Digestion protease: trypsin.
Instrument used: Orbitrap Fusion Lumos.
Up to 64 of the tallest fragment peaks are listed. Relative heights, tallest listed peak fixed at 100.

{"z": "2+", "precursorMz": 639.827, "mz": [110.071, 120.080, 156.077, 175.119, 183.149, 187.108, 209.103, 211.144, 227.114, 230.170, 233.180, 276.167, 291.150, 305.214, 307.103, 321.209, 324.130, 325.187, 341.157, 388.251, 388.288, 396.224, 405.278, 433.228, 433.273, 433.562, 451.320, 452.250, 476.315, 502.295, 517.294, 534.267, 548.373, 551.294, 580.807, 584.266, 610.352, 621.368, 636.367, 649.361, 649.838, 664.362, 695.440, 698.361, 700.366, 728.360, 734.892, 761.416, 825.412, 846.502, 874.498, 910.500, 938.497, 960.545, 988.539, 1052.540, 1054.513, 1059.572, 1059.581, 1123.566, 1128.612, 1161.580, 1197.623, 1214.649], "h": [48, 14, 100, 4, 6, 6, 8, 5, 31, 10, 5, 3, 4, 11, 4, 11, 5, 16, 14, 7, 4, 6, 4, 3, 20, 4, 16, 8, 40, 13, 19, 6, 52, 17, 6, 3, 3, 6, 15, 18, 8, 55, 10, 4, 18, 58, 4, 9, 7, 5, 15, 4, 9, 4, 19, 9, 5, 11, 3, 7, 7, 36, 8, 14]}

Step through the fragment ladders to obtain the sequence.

The precursor ion at m/z 639.827 carries charge 2+, so its neutral mass is 1277.639 Da.

y ladder, starting at 19.018 for water plus a proton, read from the C-terminus:
y1 156.077: +137.059 = H
y2 227.114: +71.037 = A
y3 341.157: +114.043 = N
y5 551.294: +210.137 = tentatively L/I + P, order unknown
y6 698.361: +147.067 = F
Subtract the last y ion from the whole peptide (MH+): 580.29 = tentatively E + M(+15.99), after taking off the terminal +304.21, order unknown

b series, read from the N-terminus, starting from a proton (1.007):
b1 452.250: +451.243 = M(+15.99) with the terminal +304.21
b3 728.360: +276.110 = tentatively E + F, order unknown
b4 825.412: +97.052 = P
b5 938.497: +113.085 = L/I
b6 1052.540: +114.043 = N
What remains between the final b ion and the whole peptide (MH+, less water)? 208.10 = tentatively A + H, order unknown

The complement of y 698.361 lies 129.04 from b 452.250: E

Result: (tmtpro)-M(ox)EFPLNAH, 1277.640 Da (calculated). These steps cannot tell L from I.

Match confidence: 0.99
Fragment annotation: imm(H) at 110.071, imm(F) at 120.080, y1 at 156.077, y2-18 at 209.103, y2 at 227.114, whole tag at 305.214, y3-17 at 324.130, internal-PLN at 325.187, y3 at 341.157, internal-PLNA at 396.224, b1 at 452.250, b2-64 at 517.294, y5-17 at 534.267, y5 at 551.294, b3-64 at 664.362, y6 at 698.361, a3 at 700.366, b3 at 728.360, b4-64 at 761.416, b4 at 825.412, b5-64 at 874.498, a5 at 910.500, b5 at 938.497, b6-64 at 988.539, b6 at 1052.540, b7-64 at 1059.581